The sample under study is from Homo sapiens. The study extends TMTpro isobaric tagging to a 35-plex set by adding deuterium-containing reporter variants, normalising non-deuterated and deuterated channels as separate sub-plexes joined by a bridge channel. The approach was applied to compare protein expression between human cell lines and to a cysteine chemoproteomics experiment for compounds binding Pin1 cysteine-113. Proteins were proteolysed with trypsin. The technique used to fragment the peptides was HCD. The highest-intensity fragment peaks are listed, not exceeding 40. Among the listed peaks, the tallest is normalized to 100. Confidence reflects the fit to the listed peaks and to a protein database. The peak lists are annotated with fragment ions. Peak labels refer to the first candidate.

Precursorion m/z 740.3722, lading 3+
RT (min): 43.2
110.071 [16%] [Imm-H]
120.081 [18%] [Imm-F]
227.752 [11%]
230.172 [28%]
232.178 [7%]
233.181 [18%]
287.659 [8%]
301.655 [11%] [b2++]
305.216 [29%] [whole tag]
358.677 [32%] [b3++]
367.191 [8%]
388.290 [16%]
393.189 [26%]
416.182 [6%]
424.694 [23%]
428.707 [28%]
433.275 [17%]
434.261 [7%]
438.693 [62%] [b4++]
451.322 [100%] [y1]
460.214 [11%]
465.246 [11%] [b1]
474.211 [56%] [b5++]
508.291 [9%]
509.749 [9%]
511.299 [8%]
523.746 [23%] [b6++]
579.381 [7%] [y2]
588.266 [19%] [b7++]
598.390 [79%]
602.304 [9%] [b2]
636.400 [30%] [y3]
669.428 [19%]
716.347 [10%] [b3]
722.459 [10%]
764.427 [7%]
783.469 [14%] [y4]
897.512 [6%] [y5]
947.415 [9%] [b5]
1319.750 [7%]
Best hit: [TMTpro]-C[Carbamidomethyl]HNC[Carbamidomethyl]AVEFNFGQK[TMTpro] [very high, 99%]
Modified residues: a TMTpro tag on the N-terminus, carbamidomethylation on C1, carbamidomethylation on C4 and a TMTpro tag on K13
Calculated monoisotopic mass: 2218.0909 Da
Error: +1.8 ppm
Matched intensity: 56%
Bond coverage: 12 of 12
Protein match: Heterogeneous nuclear ribonucleoprotein U (HNRNPU, Q00839)
Position in protein: 450-462
Cleavage: one end was not made by the enzyme